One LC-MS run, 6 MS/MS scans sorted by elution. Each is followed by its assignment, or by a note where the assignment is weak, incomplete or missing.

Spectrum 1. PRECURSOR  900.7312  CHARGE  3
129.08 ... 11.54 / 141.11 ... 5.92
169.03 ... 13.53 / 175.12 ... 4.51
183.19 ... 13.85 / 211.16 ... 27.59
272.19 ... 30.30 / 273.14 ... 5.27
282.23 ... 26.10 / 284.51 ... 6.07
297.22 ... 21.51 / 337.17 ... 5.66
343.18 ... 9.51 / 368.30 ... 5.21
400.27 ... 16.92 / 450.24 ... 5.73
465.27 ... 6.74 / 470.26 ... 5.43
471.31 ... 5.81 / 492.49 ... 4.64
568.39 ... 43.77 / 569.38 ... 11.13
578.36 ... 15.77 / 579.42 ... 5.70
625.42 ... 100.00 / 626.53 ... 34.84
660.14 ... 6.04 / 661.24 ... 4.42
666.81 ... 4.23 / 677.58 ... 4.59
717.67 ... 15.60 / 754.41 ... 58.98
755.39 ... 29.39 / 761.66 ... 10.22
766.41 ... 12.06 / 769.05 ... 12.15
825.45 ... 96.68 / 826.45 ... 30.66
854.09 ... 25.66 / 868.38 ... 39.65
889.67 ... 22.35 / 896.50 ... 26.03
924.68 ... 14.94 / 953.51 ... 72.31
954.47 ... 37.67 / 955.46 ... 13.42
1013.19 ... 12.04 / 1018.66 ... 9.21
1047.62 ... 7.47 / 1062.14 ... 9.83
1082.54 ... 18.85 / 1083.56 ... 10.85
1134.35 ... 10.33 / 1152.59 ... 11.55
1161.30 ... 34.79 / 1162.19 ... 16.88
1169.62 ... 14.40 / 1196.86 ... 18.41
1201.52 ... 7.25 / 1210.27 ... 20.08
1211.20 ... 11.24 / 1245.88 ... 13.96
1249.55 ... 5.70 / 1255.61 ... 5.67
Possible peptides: no reliable match

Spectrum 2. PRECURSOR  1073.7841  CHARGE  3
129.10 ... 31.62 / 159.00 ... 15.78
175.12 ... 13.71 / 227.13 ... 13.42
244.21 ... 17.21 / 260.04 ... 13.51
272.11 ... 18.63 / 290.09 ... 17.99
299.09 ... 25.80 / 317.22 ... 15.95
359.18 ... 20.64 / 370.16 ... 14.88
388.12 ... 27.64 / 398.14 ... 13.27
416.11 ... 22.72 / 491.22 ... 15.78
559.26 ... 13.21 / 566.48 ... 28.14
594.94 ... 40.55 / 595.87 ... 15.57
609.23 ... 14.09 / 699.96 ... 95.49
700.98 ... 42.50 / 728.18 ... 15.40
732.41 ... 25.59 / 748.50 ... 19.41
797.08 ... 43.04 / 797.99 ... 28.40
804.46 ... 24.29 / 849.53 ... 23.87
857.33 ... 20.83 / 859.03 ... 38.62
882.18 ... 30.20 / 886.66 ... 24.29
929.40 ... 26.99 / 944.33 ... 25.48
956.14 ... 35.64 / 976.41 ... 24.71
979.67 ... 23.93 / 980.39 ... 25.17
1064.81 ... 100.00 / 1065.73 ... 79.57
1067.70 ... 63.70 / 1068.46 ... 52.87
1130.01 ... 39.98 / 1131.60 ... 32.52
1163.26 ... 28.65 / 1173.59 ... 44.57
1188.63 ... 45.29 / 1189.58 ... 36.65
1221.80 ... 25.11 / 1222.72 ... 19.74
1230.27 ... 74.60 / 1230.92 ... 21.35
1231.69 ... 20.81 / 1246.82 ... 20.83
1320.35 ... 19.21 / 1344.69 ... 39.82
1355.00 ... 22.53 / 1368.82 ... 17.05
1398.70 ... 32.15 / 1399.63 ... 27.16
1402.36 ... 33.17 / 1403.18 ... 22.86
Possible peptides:
  GDSGVDTQNSEGNADEEDPLGPNCYYDKTK at M+1 (prob. 75%)
  GDSGVDTQNSEGN[Deamidated]ADEEDPLGPNCYYDKTK (prob. 10%)
Identified fragments, taking the likeliest candidate: y4 = 491.22; y9 = 1131.60; y9^2+ = 566.48; y10 = 1188.63; y10^2+ = 594.94; y12 = 1398.70; y12^2+ = 699.96; y15^2+ = 886.66; y17^2+ = 979.67; y19^2+ = 1064.81; y22^2+ = 1230.27; y24^2+ = 1344.69; y25^2+ = 1402.36; b3 = 260.04; b4 = 317.22; b5 = 416.11; y1-18 = 129.10; b4-18 = 299.09; b5-18 = 398.14; a8 = 732.41; b9-17 or y23-18^3+ = 857.33; y16^2+ or b10-17 = 944.33; precursor-18^3+ = 1067.70; y10 iso1 = 1189.58; y12 iso1 = 1399.63

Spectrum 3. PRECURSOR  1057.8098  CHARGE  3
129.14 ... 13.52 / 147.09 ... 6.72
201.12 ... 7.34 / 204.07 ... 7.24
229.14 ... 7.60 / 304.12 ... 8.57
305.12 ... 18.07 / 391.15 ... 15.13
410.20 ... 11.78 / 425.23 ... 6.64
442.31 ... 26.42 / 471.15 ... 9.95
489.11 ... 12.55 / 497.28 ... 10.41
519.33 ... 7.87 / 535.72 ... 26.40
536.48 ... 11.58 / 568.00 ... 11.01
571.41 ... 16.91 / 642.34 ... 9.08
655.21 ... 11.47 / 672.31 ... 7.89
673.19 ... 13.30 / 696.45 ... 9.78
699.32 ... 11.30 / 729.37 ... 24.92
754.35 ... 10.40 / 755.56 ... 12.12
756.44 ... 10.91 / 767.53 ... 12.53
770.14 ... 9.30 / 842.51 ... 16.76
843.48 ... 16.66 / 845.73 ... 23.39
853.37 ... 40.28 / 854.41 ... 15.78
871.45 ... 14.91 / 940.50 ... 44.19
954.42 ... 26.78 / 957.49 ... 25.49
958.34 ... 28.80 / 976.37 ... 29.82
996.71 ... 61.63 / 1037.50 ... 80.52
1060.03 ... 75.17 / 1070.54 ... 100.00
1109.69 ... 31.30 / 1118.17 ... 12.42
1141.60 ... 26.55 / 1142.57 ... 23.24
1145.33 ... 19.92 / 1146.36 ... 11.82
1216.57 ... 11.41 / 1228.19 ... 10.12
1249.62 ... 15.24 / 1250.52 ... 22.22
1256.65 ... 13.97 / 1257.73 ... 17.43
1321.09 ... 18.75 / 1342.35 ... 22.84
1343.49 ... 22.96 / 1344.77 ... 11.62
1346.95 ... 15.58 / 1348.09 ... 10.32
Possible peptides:
  SPHS[Phospho]PSPIATPPSQSSSCSDAPMLSTVHSAK (prob. 70%)
  S[Phospho]PHSPSPIATPPSQSSSCSDAPMLSTVHSAK (prob. 25%)
Identified fragments, taking the likeliest candidate: y1 = 147.09; y3 = 305.12; y6 = 642.34; y7 = 729.37; y8 = 842.51; y10 = 1070.54; y10^2+ = 535.72; y11 = 1141.60; y11^2+ = 571.41; y12 = 1256.65; y22^2+ = 1109.69; y23^2+ = 1145.33; y25^2+ = 1250.52; y27^2+ = 1342.35; y29^3+ = 996.71; b4 = 489.11; b6 = 673.19; b9 = 954.42; b12 = 1249.62; b19^2+ = 958.34; y1-18 = 129.14; y2-17 = 201.12; y4-17 = 425.23; b3-18 = 304.12; b4-98 = 391.15; b4-18 = 471.15; b6-18 = 655.21; b10-98 = 957.49; b10-18 = 1037.50; b10-18^2+ = 519.33; b25-98^2+ = 1216.57; y4 or b8^2+ = 442.31; y15^2+ or b15-18^2+ = 767.53; y11 iso1 = 1142.57

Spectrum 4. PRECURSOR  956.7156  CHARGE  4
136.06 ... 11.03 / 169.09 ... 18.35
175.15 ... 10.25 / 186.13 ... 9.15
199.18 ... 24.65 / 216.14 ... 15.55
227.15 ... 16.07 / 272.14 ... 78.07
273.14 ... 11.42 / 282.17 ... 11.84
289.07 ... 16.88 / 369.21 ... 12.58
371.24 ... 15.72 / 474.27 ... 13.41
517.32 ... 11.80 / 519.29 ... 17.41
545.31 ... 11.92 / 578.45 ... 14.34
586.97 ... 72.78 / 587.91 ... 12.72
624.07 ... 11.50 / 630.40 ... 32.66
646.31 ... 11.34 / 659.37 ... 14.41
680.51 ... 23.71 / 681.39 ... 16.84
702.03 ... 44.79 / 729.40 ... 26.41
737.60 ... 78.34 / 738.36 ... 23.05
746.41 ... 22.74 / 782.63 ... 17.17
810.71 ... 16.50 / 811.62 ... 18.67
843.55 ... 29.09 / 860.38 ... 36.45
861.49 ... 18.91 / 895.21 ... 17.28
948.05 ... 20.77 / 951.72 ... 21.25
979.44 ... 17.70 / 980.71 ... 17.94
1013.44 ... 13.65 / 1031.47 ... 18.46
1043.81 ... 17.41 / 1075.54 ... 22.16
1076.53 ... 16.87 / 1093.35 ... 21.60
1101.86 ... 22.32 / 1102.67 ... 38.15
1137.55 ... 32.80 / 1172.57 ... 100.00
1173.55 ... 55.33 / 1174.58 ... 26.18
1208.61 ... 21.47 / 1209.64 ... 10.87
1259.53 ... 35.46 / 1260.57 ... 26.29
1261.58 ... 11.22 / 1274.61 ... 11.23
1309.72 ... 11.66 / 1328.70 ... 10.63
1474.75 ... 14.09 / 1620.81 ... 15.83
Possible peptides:
  LLYEIQNRDEQAFPALSSSSVSQSPSQNSNACVPR at M+1 (prob. 98%)
Bonds covered: 20 of 34
Identified fragments: y1 = 175.15; y2 = 272.14; y3 = 371.24; y3^2+ = 186.13; y4 = 474.27; y5 = 545.31; y6 = 659.37; y7 = 746.41; y8 = 860.38; y10 = 1075.54; y11 = 1172.57; y11^2+ = 586.97; y12 = 1259.53; y12^2+ = 630.40; y14 = 1474.75; b2 = 227.15; b4 = 519.29; b10 = 1274.61; b11^2+ = 702.03; b12^2+ = 737.60; b13 = 1620.81; b15^2+ = 895.21; b16^2+ = 951.72; b8-17 = 1013.44; a2 = 199.18; Y immonium = 136.06; y8 iso1 = 861.49; y10 iso1 = 1076.53; y11 iso1 = 1173.55; y12 iso1 = 1260.57

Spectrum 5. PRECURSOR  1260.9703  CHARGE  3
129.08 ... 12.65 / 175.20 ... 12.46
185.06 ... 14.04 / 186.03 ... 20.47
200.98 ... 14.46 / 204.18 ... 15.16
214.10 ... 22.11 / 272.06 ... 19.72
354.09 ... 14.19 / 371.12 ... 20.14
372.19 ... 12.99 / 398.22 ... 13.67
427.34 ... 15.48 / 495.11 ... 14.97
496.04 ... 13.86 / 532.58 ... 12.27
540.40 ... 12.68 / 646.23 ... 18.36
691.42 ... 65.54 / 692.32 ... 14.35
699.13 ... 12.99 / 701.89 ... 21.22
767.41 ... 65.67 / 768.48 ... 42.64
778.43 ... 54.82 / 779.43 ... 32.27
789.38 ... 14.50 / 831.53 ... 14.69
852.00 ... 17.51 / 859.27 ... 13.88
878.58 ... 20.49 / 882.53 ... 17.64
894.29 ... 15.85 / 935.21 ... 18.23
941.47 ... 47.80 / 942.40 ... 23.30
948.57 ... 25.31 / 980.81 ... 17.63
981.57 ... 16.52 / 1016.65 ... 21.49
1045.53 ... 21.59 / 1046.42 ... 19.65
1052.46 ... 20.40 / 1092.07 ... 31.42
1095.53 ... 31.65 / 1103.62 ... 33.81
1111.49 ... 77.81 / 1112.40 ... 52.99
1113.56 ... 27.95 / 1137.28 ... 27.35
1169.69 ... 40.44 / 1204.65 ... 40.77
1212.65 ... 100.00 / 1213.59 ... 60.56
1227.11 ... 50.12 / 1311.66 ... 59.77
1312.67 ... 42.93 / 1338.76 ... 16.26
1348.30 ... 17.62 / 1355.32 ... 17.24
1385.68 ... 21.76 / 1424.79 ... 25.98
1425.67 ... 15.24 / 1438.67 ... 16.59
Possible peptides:
  NVVNIARPSSQQSSWTSANNDVIVTGIYSPVSSSSK at M+1 (prob. 85%)
Bonds covered: 13 of 35
Identified fragments: y5 = 495.11; y7 = 691.42; y8 = 778.43; y9 = 941.47; y11 = 1111.49; y12 = 1212.65; y13 = 1311.66; y14 = 1424.79; b2 = 214.10; b4 = 427.34; b5 = 540.40; b7 = 767.41; b16^2+ = 878.58; y1-18 = 129.08; b18-18^2+ = 948.57; b22-18^2+ = 1169.69; y7 iso1 = 692.32; y8 iso1 = 779.43; y9 iso1 = 942.40; y11 iso1 = 1112.40; y12 iso1 = 1213.59; y13 iso1 = 1312.67; y14 iso1 = 1425.67

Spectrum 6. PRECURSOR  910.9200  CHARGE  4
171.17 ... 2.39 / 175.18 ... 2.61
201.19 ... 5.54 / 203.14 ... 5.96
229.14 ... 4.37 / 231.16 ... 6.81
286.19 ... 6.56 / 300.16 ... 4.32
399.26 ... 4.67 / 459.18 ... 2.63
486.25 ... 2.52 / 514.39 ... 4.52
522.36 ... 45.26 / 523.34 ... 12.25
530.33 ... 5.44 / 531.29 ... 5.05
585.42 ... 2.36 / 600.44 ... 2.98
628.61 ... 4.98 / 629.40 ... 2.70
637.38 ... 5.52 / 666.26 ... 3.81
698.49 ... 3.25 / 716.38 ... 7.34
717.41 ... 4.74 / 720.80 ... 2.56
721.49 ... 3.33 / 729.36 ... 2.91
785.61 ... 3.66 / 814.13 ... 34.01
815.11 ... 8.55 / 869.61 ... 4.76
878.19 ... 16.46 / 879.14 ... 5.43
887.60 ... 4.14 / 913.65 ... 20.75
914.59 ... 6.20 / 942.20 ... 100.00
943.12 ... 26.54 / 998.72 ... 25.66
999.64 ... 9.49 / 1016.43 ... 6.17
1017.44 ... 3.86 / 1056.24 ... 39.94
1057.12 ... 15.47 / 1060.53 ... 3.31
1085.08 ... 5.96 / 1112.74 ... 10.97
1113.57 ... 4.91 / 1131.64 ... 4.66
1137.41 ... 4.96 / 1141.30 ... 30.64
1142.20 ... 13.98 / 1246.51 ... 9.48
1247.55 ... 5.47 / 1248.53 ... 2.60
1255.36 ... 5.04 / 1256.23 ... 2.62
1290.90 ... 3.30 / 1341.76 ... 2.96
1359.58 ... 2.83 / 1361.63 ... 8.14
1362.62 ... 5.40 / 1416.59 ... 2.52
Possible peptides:
  TEPMAWNETADLGLDIGAQGEALGYRQDDPSYR at M+1 (prob. 40%)
  TEPMAWNETADLGLDIGAQ[Deamidated]GEALGYRQDDPSYR (prob. 35%)
  TEPMAWNETADLGLDIGAQGEALGYRQ[Deamidated]DDPSYR (prob. 5%)
Identified fragments, taking the likeliest candidate: y1 = 175.18; y4 = 522.36; y5 = 637.38; y9^2+ = 600.44; y13^2+ = 785.61; y14^2+ = 814.13; y15^2+ = 878.19; y16^2+ = 913.65; y17^2+ = 942.20; y19^2+ = 1056.24; y20^2+ = 1112.74; y21^2+ = 1141.30; y23^2+ = 1255.36; y24^2+ = 1290.90; b2 = 231.16; b4 = 459.18; b5 = 530.33; b6 = 716.38; b9 = 1060.53; b10 = 1131.64; b11 = 1246.51; b12 = 1359.58; b13 = 1416.59; a2 = 203.14; a3 = 300.16; y18^2+ or b19-18^2+ = 998.72; y4 iso1 = 523.34; b11 iso1 = 1247.55

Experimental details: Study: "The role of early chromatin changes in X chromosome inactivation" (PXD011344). Taxon: Mus musculus. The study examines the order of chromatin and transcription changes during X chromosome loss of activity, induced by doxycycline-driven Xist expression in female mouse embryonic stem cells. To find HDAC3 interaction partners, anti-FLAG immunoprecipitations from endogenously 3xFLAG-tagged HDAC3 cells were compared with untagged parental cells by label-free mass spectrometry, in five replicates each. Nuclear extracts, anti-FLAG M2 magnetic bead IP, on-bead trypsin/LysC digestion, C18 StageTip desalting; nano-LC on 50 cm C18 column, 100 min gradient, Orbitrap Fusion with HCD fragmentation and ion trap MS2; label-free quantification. Conditions of this sample: strain: TX1072 female embryonic stem cell line or derived clone; material: embryonic stem cell nuclear extract; extract: anti-FLAG immunoprecipitation, on-bead digest. Enzymatic digestion was performed using trypsin. The instrument was Orbitrap Fusion, and the fragmentation method was HCD. The fragment scans are low resolution (about ±0.5 m/z).